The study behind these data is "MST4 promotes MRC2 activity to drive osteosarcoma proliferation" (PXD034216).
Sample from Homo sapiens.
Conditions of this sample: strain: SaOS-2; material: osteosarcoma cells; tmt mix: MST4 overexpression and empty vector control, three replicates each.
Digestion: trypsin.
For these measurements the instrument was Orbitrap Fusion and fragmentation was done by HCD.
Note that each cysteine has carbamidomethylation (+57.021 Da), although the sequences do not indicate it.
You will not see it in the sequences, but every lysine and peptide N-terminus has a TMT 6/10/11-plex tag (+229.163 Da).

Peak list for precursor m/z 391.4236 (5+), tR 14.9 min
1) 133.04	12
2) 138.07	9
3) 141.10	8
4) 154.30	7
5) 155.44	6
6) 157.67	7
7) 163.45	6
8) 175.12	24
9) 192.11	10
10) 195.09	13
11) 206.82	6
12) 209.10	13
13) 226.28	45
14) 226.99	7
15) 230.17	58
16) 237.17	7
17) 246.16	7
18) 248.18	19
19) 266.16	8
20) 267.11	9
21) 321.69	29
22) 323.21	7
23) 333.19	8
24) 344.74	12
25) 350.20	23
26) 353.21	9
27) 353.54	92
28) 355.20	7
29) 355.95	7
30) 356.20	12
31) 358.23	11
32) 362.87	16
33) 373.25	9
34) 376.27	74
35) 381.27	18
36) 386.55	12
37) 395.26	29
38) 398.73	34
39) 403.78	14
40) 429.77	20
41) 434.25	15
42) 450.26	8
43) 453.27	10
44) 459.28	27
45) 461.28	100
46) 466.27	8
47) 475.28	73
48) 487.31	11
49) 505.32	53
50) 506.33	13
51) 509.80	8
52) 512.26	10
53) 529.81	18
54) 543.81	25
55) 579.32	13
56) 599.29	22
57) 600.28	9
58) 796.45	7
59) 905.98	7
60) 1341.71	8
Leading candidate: KTTCHAPGHEK
Reliability: 0.99
Molecular formula: C76[13C]12H144N21[15N]3O23S; Theoretical neutral mass: 1952.0871 Da; Matched intensity: 44%; Backbone bonds with an ion: 9 of 10; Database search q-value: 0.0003; Protein: Zinc finger CCCH domain-containing protein 13 (ZC3H13, Q5T200); Species: Homo sapiens; Observed mass: 1952.082 Da; Order not fixed by the main ion series: K1-T2
Peak annotations: 376.27 = y1, 505.32 = y2, 321.69 = y3²⁺, 350.20 = y4²⁺, 796.45 = y5, 398.73 = y5²⁺, 266.16 = y5³⁺, 434.25 = y6²⁺, 344.74 = b2²⁺, 395.26 = b3²⁺, 475.28 = b4²⁺, 543.81 = b5²⁺, 362.87 = b5³⁺, 579.32 = b6²⁺, 386.55 = b6³⁺, 487.31 = y2-H2O, 466.27 = b4-H2O²⁺, 133.04 = C(cam) immonium, 230.17 = intact tag